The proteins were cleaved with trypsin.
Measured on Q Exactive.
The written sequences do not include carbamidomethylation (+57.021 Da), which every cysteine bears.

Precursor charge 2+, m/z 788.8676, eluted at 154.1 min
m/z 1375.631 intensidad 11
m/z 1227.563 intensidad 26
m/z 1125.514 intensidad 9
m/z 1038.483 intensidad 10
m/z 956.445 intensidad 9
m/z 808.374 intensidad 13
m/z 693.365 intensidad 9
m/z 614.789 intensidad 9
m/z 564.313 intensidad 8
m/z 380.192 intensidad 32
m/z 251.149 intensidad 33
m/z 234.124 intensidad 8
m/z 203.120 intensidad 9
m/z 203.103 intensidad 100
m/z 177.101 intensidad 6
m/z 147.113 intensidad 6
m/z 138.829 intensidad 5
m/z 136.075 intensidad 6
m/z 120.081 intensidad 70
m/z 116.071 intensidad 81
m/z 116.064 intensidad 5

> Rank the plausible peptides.
LHEIAEDFTNGFSP
Posterior probability: 0.99
Runners-up: none close

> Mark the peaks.
y2 (203.103), y1 (116.071), imm(F) (120.081), b2 (251.149), b3 (380.192), b11 (1227.563), b7 (808.374), b9-H2O (1038.483), b6 (693.365), b5 (564.313)